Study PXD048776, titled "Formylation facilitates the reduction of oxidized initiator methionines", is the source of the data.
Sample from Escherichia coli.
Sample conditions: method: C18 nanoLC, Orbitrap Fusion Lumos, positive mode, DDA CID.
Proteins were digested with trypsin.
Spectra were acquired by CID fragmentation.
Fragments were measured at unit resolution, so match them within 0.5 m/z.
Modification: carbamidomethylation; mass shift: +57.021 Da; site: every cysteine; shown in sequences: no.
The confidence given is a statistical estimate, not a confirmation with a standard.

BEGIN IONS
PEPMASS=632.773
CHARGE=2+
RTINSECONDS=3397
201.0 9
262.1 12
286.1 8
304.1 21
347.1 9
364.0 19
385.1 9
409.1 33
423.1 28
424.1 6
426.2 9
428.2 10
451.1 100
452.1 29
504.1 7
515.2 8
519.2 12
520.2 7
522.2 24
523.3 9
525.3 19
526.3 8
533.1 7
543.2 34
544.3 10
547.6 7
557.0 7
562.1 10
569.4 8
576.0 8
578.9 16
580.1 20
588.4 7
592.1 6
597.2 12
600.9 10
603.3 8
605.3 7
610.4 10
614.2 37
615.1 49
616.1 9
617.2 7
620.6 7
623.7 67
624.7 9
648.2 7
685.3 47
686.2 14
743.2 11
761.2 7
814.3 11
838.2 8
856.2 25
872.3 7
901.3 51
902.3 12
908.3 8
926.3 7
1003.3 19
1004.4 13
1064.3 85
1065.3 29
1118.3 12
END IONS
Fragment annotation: 262.1 = y2 +DK; 409.1 = y3 +F; 522.2 = y4 +L; 685.3 = y5 +Y; 814.3 = y6 +E; 901.3 = y7 +S; 1064.3 = y8 +M(+31.99); 597.2 = y9^2+ +E; 201.0 = b2 +AE; 364.0 = b3 +M(+31.99); 580.1 = b5 +SE; 743.2 = b6 +Y; 856.2 = b7 +L; 1003.3 = b8 +F; 1118.3 = b9 +D; 504.1 = y4-H2O; 562.1 = b5-H2O; 838.2 = b7-H2O; 423.1 = a4; 451.1 = b4 or y7^2+; 623.7 = p-H2O^2+; 523.3 = y4 13C; 686.2 = y5 13C; 902.3 = y7 13C; 1004.4 = b8 13C; 1065.3 = y8 13C
Candidate: AEM(+31.99)SEYLFDK, 90%
PTMs: dioxidation on M3
Calculated monoisotopic mass: 1263.5329 Da
Explained intensity: 60%
Backbone bonds with an ion: 9 of 9
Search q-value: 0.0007
Organism: Escherichia coli